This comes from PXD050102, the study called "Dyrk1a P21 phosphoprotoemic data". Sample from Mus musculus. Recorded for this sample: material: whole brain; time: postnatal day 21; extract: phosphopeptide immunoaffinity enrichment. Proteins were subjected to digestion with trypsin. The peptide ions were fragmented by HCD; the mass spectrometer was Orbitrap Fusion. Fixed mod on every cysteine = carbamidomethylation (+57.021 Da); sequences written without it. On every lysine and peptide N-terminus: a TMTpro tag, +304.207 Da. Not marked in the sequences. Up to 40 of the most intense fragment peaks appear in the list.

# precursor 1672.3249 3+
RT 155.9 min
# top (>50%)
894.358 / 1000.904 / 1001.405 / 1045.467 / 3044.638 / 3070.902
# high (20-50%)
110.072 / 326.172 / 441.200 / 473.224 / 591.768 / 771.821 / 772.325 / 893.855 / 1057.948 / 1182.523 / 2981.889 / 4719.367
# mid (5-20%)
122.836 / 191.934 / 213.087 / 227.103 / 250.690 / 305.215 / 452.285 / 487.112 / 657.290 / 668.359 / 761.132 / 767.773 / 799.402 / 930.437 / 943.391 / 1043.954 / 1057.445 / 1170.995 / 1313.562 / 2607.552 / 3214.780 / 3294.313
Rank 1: FSEMMDHMGGDEDVDLPEVDGADDDS[+79.9663]QDS[+79.9663]DDEKM[+15.9949]PDLE - 90%
Modified residues: phosphorylation on S26, phosphorylation on S29 and oxidation on M34
Elemental formula: C185[13C]14H304N44[15N]4O90P2S4
Backbone bonds with an ion: 13 of 37
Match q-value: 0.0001
Source protein: Prostaglandin E synthase 3 (Ptges3, Q9R0Q7)
Position in protein: 123-160
Observed mass: 5013.953 Da
Order taken from the database: S2-E3, G9-D11, E12-D13, P17-M34, P35-E38
Fragment annotation:
m/z 473.22: y4
m/z 452.29: b1
m/z 668.36: b3
m/z 799.40: b4
m/z 930.44: b5
m/z 1045.47: b6
m/z 1182.52: b7
m/z 591.77: b7(2+)
m/z 1313.56: b8
m/z 657.29: b8(2+)
m/z 771.82: b11(2+)
m/z 893.86: b13(2+)
m/z 943.39: b14(2+)
m/z 1000.90: b15(2+)
m/z 1057.45: b16(2+)
m/z 326.17: int DLP
m/z 441.20: int PEVD
m/z 110.07: imm. H
m/z 305.22: cleaved tag
m/z 772.33: b11(2+)+i
m/z 894.36: b13(2+)+i
m/z 1001.41: b15(2+)+i
m/z 1057.95: b16(2+)+i